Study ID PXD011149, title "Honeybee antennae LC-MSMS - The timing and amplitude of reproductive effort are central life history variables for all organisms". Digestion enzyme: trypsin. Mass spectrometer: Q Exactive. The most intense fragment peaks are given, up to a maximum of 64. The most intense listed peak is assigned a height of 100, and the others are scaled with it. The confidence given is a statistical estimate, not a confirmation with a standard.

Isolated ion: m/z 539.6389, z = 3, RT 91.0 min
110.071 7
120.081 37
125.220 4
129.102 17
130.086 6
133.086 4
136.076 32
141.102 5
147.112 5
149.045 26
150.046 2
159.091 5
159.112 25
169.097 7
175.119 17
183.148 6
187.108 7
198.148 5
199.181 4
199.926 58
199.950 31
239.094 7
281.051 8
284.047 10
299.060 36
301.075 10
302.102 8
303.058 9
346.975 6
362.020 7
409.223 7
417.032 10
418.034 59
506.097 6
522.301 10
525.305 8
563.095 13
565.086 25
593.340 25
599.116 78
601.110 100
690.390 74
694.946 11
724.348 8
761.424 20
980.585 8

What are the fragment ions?
175.119 -> y1, 409.223 -> y3, 522.301 -> y4, 593.340 -> y5, 690.390 -> y6, 761.424 -> y7, 187.108 -> b2, 169.097 -> b2-18, 159.112 -> a2, 120.081 -> F immonium

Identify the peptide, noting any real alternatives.
1) SVLDTNLLAPAIFSR: 0.99

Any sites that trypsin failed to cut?
No, none.